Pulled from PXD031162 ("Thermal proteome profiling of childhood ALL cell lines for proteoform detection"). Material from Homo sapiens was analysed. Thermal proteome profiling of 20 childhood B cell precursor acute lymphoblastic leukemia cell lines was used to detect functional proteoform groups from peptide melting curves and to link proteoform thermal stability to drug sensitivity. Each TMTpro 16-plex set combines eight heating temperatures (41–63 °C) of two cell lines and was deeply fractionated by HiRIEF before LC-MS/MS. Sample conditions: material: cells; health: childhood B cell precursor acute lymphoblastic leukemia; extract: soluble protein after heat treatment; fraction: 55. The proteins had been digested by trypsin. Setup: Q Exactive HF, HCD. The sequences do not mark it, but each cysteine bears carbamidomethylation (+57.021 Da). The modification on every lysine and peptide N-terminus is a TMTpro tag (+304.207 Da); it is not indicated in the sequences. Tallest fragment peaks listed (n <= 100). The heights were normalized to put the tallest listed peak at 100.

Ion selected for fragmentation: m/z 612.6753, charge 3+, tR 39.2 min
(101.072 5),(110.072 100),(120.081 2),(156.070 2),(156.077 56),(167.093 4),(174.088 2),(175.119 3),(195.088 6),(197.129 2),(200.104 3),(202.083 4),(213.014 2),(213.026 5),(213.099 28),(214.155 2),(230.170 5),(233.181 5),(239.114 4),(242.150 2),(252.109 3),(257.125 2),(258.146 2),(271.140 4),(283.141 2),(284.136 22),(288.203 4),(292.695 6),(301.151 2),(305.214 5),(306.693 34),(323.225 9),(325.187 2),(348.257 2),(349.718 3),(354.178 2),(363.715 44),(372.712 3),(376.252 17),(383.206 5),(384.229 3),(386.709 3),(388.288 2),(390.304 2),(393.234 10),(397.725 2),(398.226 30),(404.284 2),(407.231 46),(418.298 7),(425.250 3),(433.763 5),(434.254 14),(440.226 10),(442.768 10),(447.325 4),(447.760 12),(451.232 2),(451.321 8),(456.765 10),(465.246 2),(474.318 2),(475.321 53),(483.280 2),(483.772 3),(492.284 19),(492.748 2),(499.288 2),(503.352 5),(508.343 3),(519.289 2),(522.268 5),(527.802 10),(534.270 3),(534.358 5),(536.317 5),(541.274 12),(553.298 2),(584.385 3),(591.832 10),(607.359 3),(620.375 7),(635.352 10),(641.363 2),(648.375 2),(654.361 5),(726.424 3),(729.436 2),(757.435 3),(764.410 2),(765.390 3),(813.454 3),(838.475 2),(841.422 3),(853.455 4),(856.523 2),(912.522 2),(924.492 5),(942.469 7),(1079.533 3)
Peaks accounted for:
mz,ion
156.077,y1 +H
213.099,y2 +G
284.136,y3 +A
383.206,y4 +V
440.226,y5 +G
541.274,y6 +T
271.140,y6++
654.361,y7 +L
853.455,y9 +AQ
924.492,y10 +A
376.252,b1 +A
475.321,b2 +V
306.693,b3++ +H
726.424,b4 +N
363.715,b4++
813.454,b5 +S
407.231,b5++
912.522,b6 +V
456.765,b6++
492.284,b7++ +A
527.802,b8++ +A
591.832,b9++ +Q
648.375,b10++ +L
195.088,y2-H2O
764.410,y8-H2O
765.390,y8-NH3
398.226,b5-H2O++
447.760,b6-H2O++
483.280,b7-H2O++
483.772,b7-NH3++
519.289,b8-NH3++
348.257,a1
447.325,a2
584.385,a3
174.088,internal NS-CO
200.104,internal AQ
202.083,internal NS
214.155,internal QL-CO
242.150,internal QL
252.109,internal HN
258.146,internal SVA
283.141,internal NSV-H2O
301.151,internal NSV
101.072,imm(Q)
110.072,imm(H)
305.214,whole tag
Peptide matches:
1. AVHNSVAAQLTGVAGH - 99%
Elemental formula: C73[13C]7H131N23[15N]2O24; Calculated mass: 1834.9974 Da; Intensity explained: 74%; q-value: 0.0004; Species: Homo sapiens; Residues whose order the peaks leave open: none